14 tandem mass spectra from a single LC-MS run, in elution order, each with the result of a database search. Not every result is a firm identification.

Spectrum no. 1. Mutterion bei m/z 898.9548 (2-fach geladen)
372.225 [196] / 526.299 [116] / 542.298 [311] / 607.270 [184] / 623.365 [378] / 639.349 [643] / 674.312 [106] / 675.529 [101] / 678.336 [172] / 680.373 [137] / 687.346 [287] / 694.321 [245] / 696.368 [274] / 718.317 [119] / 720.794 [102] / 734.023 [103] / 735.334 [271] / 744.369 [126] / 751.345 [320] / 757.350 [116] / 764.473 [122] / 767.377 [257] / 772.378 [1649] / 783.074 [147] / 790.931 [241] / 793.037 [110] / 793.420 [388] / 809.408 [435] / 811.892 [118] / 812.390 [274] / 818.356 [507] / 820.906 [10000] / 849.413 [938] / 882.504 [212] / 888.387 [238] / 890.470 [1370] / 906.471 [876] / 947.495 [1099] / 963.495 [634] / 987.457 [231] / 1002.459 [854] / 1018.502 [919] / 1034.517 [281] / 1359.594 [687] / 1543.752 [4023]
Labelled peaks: 372.23: y(4), 542.30: y(6) +P[Oxidation]G, 639.35: y(7) +P, 696.37: y(8) +G, 793.42: y(9) +P, 890.47: y(10) +P, 947.50: y(11) +G, 687.35: y(16)++, 1543.75: y(18) +P[Oxidation]G, 772.38: y(18)++, 820.91: y(19)++ +P, 849.41: y(20)++ +G, 678.34: y(16)-H2O++, 811.89: y(19)-H2O++, 812.39: y(19)-NH3++, 987.46: b(12)-NH3
Putative peptide: VGPP[Oxidation]GPSGNAGPPGPP[Oxidation]GPAGK (confidence 60%) / VGPP[Oxidation]GPSGNAGPPGP[Oxidation]PGPAGK (confidence 5%)
Localization is not certain.

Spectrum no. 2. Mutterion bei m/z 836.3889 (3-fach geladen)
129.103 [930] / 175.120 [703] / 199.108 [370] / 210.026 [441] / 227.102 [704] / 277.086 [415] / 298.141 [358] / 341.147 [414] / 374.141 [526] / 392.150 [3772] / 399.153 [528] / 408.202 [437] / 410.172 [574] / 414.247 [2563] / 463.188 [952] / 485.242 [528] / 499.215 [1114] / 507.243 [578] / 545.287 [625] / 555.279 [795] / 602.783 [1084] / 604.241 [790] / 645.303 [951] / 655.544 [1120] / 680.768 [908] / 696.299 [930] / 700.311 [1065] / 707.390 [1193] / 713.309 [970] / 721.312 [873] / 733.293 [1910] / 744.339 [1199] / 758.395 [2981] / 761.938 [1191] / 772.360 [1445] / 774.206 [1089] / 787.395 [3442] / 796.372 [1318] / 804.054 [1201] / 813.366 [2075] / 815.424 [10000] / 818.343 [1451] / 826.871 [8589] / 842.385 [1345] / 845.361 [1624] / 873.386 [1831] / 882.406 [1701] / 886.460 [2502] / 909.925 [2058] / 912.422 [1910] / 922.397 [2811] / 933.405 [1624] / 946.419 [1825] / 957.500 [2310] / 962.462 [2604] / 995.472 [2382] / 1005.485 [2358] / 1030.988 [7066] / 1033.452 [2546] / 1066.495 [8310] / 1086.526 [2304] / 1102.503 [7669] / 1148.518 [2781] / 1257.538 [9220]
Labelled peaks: 758.40: y(7), 815.42: y(8) +G, 886.46: y(9) +A, 957.50: y(10) +A, 1086.53: y(11) +E, 995.47: y(19)++, 1030.99: y(20)++ +A, 1066.50: y(21)++ +A, 129.10: y(1)-H2O, 499.22: b(6)-H2O, 341.15: internal GPAD
Putative peptide: GDTTAASSSRDEELEAAGPADEAKK isolated at M+1 (confidence 90%)

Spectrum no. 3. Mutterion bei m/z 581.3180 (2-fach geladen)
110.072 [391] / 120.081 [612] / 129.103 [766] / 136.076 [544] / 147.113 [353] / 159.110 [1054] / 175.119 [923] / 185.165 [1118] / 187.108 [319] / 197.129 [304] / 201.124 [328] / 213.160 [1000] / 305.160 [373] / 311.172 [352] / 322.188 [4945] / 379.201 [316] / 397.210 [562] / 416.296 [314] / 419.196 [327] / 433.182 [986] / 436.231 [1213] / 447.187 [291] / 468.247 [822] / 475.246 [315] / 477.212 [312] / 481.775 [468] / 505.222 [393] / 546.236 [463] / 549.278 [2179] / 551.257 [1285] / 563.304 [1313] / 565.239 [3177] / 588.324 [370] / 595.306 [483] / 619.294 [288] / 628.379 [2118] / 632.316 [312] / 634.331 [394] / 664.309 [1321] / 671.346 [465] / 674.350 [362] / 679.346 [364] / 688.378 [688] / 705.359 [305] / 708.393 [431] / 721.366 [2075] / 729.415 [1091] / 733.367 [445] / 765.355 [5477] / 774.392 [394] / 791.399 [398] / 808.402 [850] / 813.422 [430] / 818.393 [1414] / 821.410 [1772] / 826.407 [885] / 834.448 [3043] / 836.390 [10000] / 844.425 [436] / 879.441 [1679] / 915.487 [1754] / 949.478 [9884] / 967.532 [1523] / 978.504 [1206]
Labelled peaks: 175.12: y(1) +R, 549.28: y(4) +VW[Dioxidation]G, 664.31: y(5) +D, 765.36: y(6) +T, 836.39: y(7) +A, 949.48: y(8) +I, 475.25: y(8)++, 213.16: b(2) +VL, 433.18: y(3)-NH3, 818.39: y(7)-H2O, 185.17: a(2)
Putative peptide: VLIATDVW[Dioxidation]GR (confidence 85%)

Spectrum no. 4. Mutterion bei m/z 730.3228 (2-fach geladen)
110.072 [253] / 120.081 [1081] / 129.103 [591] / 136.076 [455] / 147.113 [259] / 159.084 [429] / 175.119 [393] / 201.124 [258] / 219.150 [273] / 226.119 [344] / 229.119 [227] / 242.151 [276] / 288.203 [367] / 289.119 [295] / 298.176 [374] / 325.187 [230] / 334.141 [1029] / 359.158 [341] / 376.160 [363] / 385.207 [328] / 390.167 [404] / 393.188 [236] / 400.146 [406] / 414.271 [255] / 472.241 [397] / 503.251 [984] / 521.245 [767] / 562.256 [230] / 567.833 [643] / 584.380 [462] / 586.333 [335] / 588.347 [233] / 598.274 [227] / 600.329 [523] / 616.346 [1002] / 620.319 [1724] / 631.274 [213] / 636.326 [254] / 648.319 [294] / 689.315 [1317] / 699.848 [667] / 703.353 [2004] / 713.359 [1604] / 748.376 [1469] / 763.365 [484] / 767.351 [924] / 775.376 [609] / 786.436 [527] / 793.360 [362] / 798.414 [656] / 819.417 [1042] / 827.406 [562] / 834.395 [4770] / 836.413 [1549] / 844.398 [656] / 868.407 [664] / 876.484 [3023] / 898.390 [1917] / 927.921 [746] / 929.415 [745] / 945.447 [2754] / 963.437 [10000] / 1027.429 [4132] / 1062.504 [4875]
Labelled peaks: 175.12: y(1) +R, 393.19: y(2) +W[Dioxidation], 521.25: y(3) +Q, 620.32: y(4) +V, 767.35: y(5) +M[Oxidation], 898.39: y(6) +M, 1027.43: y(7) +E, 334.14: b(3) +DAF, 562.26: b(5) +VE, 376.16: y(2)-NH3, 703.35: y(5)-CH4SO, 834.40: y(6)-CH4SO, 963.44: y(7)-CH4SO, 1062.50: y(8)-CH4SO, 120.08: imm F
Putative peptide: DAFVEMM[Oxidation]VQW[Dioxidation]R (confidence 90%)

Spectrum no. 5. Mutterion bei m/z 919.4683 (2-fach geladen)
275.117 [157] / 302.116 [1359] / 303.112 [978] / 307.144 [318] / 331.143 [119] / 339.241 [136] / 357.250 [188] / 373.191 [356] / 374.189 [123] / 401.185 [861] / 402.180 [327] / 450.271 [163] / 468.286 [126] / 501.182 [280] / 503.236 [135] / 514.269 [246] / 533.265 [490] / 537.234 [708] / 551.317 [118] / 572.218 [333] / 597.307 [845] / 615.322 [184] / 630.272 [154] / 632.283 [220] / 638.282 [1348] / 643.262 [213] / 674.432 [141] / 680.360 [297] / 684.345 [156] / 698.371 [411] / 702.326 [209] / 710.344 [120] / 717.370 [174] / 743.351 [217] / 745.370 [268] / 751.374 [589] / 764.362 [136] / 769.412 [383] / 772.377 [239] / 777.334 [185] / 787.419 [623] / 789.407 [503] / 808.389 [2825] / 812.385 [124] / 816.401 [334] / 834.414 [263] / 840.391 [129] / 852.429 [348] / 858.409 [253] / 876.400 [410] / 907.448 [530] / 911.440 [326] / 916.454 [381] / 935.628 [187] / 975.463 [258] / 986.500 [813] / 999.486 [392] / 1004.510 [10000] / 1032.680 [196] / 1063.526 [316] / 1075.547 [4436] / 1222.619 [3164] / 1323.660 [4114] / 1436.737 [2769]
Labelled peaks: 307.14: y(2) +C[Carbamidomethyl]K, 537.23: y(4) +TE, 638.28: y(5) +T, 751.37: y(6) +L, 808.39: y(7) +G, 907.45: y(8) +V, 1004.51: y(9) +P, 1075.55: y(10) +A, 1222.62: y(11) +F, 1323.66: y(12) +T, 1436.74: y(13) +L, 303.11: b(3) +[Carbamyl]-AGM, 402.18: b(4) +V, 834.41: b(8), 986.50: y(9)-H2O, 745.37: b(7)-H2O, 816.40: b(8)-H2O, 275.12: a(3), 468.29: internal PVGLT
Putative peptide: [Carbamyl]-AGMVLTFAPVGLTTEC[Carbamidomethyl]K (confidence 80%)

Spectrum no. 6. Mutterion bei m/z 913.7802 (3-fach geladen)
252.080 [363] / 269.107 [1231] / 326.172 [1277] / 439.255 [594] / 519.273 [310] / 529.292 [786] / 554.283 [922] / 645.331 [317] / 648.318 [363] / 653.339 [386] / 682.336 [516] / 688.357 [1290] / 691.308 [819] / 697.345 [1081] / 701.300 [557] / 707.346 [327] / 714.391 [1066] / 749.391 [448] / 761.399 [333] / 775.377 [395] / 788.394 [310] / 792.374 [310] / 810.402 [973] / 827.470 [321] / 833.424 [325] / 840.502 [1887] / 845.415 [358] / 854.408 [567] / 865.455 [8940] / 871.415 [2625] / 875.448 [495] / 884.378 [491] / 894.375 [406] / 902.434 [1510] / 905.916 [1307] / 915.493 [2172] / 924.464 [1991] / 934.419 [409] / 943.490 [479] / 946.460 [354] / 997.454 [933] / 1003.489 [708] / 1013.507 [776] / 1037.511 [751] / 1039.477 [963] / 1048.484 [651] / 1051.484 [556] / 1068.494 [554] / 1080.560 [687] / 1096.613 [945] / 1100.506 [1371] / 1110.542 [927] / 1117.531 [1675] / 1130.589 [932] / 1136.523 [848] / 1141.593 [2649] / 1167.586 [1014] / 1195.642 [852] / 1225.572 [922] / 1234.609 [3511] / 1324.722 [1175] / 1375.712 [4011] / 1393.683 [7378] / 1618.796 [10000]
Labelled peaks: 519.27: y(4), 648.32: y(5) +E, 761.40: y(6) +L, 924.46: y(7) +Y, 1167.59: y(9) +KD, 1393.68: y(11) +PE, 697.35: y(11)++, 1618.80: y(13) +PQ, 1234.61: y(20)++, 269.11: b(2) +MH, 326.17: internal PVE, 439.26: internal PVEI, 749.39: internal PVEIFY
Putative peptide: MHPVEIFYTPQPEKDYLEAC[Carbamidomethyl]IR isolated at M+3 (confidence 99%)

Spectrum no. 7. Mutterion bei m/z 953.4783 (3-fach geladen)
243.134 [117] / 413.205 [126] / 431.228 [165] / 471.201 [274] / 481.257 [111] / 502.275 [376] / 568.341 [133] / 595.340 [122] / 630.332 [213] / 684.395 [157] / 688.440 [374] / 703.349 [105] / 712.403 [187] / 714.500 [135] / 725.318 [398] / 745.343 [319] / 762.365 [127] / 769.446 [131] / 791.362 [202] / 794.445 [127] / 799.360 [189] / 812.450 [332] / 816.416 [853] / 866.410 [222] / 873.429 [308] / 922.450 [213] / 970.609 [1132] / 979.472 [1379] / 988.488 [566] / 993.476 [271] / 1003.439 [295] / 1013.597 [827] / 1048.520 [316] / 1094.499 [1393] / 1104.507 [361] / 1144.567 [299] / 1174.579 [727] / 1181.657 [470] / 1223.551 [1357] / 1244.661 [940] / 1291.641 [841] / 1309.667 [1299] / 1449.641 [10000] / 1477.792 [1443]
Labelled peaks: 431.23: y(3) +QQR, 502.28: y(4) +A, 630.33: y(5) +Q, 816.42: y(6) +W, 979.47: y(7) +Y, 1094.50: y(8) +D, 1223.55: y(9) +E, 1449.64: y(11) +PE, 725.32: y(11)++, 243.13: b(2) +LE, 684.40: b(7), 812.45: b(8) +Q, 1181.66: b(11) +IQQ, 595.34: b(6)-H2O, 794.45: b(8)-H2O
Putative peptide: LEVGTLAQIQQQVPEEDYWQAQQR isolated at M+1 (confidence 98%)

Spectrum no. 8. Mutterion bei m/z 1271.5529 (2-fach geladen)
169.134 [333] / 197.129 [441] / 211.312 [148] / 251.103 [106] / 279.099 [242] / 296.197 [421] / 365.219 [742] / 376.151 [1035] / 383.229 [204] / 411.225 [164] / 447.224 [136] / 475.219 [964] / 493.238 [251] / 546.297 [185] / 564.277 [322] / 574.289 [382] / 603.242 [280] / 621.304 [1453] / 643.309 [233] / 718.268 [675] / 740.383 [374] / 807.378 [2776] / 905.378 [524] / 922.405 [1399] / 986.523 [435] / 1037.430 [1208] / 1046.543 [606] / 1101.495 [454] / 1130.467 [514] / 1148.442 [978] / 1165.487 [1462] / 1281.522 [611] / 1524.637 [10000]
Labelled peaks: 493.24: y(3) +W[Dioxidation]QK, 564.28: y(4) +A, 621.30: y(5) +G, 807.38: y(6) +W, 922.41: y(7) +D, 1037.43: y(8) +D, 1165.49: y(9) +Q, 1524.64: y(12) +PFD, 279.10: b(2) +DY, 376.15: b(3) +P, 475.22: b(4) +V, 574.29: b(5) +V, 905.38: y(7)-NH3, 643.31: b(6)-H2O, 251.10: a(2), 447.22: a(4), 169.13: internal PV-CO, 197.13: internal PV, 296.20: internal PVV, 383.23: internal PVVS, 603.24: internal PFDQD, 718.27: internal PFDQDD
Putative peptide: DYPVVSIEDPFDQDDWGAW[Dioxidation]QK (confidence 90%)

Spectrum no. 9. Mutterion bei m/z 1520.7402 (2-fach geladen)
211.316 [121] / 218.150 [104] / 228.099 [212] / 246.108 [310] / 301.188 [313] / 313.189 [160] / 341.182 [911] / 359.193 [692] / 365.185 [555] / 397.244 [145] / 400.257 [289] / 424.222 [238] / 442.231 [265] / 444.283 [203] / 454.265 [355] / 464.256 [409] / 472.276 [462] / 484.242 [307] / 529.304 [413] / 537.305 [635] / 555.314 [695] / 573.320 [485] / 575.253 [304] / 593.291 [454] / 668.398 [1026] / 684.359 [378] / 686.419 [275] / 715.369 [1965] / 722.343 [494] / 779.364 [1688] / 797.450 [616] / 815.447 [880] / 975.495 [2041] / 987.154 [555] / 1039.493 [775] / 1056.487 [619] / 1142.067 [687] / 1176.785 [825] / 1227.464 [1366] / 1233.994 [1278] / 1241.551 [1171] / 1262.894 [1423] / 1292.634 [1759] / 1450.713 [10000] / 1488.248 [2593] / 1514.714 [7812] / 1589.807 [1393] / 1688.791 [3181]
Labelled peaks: 218.15: y(2) +AK, 365.19: y(3) +M[Oxidation], 464.26: y(4) +V, 593.29: y(5) +E, 722.34: y(6) +E, 779.36: y(7) +G, 1039.49: y(9) +FI, 1514.71: y(13), 246.11: b(3) +SAS, 359.19: b(4) +L, 472.28: b(5) +I, 573.32: b(6) +T, 686.42: b(7) +L, 815.45: b(8) +E, 975.50: b(9) +C[Carbamidomethyl], 301.19: y(3)-CH4SO, 400.26: y(4)-CH4SO, 1450.71: y(13)-CH4SO, 228.10: b(3)-H2O, 341.18: b(4)-H2O, 454.27: b(5)-H2O, 555.31: b(6)-H2O, 668.40: b(7)-H2O, 797.45: b(8)-H2O, 444.28: a(5)
Putative peptide: SASLITLEC[Carbamidomethyl]ALQ[Deamidated]THPNYTFIGEEVM[Oxidation]AK (confidence 50%) / SASLITLEC[Carbamidomethyl]ALQTHPNYTFIGEEVM[Oxidation]AK isolated at M+1 (confidence 35%)
Deamidation and a 13C precursor both add about 1 Da.

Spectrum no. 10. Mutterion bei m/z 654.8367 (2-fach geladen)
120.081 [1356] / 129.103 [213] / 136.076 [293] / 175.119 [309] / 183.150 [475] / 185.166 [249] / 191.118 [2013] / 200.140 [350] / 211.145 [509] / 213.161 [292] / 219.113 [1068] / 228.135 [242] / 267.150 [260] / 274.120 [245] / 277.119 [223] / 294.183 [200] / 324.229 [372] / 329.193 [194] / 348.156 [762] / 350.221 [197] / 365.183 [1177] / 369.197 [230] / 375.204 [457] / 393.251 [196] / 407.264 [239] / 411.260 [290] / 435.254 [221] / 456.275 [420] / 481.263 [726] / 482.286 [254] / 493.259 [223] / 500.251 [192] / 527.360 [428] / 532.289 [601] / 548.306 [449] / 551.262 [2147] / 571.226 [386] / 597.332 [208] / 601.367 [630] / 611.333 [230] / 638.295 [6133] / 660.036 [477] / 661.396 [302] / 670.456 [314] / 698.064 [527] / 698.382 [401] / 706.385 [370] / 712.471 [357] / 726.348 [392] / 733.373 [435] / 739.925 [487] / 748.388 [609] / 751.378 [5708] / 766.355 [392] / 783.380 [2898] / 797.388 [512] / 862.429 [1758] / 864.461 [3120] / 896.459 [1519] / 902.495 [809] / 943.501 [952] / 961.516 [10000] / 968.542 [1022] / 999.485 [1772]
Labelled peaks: 365.18: y(2) +W[Dioxidation]K, 551.26: y(3) +W, 638.30: y(4) +S, 751.38: y(5) +L, 864.46: y(6) +L, 961.52: y(7) +P, 481.26: y(7)++, 219.11: b(2) +AF, 348.16: b(3) +E, 129.10: y(1)-H2O, 733.37: y(5)-H2O, 943.50: y(7)-H2O, 191.12: a(2), 183.15: internal PL-CO, 211.15: internal PL, 274.12: internal SW, 277.12: internal FE, 324.23: internal PLL, 411.26: internal PLLS, 120.08: imm F
Putative peptide: AFEPLLSWW[Dioxidation]K (confidence 90%)

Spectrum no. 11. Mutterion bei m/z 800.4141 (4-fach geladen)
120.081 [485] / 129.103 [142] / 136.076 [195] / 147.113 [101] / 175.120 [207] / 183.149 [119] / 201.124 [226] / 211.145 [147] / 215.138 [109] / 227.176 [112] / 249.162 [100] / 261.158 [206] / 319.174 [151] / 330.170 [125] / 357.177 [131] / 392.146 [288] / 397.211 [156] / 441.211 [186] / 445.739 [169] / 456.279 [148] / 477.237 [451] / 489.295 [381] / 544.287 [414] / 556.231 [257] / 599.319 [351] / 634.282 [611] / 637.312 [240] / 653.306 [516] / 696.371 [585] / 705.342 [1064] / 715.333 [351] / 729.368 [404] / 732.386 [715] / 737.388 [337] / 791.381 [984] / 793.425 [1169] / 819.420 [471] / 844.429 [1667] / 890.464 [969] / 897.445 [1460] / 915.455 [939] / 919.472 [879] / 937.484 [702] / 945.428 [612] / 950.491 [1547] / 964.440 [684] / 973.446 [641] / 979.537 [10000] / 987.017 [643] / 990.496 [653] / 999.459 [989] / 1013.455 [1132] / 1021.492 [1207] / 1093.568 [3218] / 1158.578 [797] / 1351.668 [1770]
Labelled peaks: 147.11: y(1) +K, 261.16: y(2) +N, 477.24: y(4) +TD, 705.34: y(6) +DI, 919.47: y(8) +TL, 990.50: y(9) +A, 715.33: b(6), 791.38: b(14)++, 897.45: b(16)++ +IV, 129.10: y(1)-H2O, 201.12: a(2), 120.08: imm F
Putative peptide: DLKEDNFLVSPEGHIVVSDLATLDITDNK isolated at M+1 (confidence 90%)

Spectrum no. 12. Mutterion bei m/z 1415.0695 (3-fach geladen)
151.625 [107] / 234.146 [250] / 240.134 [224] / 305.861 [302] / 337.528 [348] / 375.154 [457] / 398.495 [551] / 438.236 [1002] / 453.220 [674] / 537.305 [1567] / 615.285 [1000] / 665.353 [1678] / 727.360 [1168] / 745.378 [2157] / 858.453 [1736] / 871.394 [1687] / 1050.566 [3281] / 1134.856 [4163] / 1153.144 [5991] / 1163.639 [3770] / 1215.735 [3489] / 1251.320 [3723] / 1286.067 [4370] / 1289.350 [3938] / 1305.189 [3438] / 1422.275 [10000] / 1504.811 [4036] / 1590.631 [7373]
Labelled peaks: 234.15: y(2) +SK, 438.24: y(4) +GF, 537.31: y(5) +V, 665.35: y(6) +Q, 1050.57: y(10), 1163.64: y(11) +L, 1504.81: y(15), 745.38: b(7), 858.45: b(8) +I, 240.13: b(2)-H2O, 727.36: b(7)-H2O, 375.15: internal SDTA
Putative peptide: EKSDTALIQYSDPLYATIAHNYIQGANVLGQSLQVGFSK isolated at M+3 (confidence 55%)

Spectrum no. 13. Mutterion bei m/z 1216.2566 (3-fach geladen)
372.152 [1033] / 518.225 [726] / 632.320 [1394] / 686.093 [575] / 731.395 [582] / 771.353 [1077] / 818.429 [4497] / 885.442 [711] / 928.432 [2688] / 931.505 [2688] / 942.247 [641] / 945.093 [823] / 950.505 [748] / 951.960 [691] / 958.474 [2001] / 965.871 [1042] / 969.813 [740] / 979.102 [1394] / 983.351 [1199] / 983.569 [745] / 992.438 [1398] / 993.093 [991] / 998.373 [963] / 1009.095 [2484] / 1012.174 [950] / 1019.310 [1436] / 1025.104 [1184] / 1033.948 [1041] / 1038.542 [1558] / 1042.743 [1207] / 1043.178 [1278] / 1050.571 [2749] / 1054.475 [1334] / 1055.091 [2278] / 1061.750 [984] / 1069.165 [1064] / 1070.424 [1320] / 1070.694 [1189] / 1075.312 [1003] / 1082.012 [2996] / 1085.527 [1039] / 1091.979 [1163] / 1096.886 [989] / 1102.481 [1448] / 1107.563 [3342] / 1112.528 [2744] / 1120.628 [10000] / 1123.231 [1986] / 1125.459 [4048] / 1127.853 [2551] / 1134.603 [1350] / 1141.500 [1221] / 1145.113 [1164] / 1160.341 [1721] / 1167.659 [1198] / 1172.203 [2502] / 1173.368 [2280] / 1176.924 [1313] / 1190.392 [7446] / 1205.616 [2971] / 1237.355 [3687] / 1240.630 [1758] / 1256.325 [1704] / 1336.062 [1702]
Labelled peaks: 632.32: y(6), 731.40: y(7) +V, 818.43: y(8) +S, 931.51: y(9) +L, 372.15: b(4)
Putative peptide: DAQGVPDAAYISPQSEEILEEAC[Carbamidomethyl]QLLSVDDAALK isolated at M+1 (confidence 55%)

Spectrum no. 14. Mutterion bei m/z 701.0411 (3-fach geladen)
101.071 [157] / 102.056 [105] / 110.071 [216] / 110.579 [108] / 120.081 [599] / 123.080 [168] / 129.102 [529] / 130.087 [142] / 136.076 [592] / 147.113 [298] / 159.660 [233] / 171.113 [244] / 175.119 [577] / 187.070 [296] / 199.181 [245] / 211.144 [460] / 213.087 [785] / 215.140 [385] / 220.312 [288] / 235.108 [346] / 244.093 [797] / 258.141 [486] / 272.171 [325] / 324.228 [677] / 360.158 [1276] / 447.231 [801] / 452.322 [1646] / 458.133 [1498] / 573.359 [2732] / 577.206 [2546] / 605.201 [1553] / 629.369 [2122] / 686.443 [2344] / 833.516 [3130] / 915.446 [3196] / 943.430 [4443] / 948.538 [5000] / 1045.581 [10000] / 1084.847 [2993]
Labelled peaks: 147.11: y(1) +K, 573.36: y(5), 686.44: y(6) +L, 833.52: y(7) +F, 948.54: y(8) +D, 1045.58: y(9) +P, 458.13: b(5), 605.20: b(6) +F, 943.43: b(9) +KPL, 129.10: y(1)-H2O, 130.09: y(1)-NH3, 258.14: y(2)-H2O, 577.21: a(6), 187.07: internal GE, 211.14: internal PL, 213.09: internal PD, 244.09: internal GEG, 324.23: internal PLL, 452.32: internal KPLL, 102.06: imm E, 120.08: imm F
Putative peptide: C[Pyro-carbamidomethyl]AGEGFKPLLPDFLALLEK (confidence 70%)

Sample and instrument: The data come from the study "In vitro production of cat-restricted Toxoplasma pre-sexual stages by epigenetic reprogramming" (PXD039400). Organisms in this study: Homo sapiens and Toxoplasma gondii RH. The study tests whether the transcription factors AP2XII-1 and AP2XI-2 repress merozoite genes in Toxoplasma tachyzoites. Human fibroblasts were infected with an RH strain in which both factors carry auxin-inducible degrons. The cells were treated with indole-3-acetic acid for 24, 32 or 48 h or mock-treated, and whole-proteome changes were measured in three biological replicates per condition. Sample conditions: strain: RH AP2XII-1 mAID / AP2XI-2 mAID; material: infected human foreskin fibroblast cells; genotype: AP2XII-1 and AP2XI-2 conditional double knockdown (auxin-inducible degron); treatment: indole-3-acetic acid (AP2 depletion); time: 48 h; medium: DMEM with 10% fetal bovine serum. Peptides were produced with trypsin as the protease. Spectra from Q Exactive HF.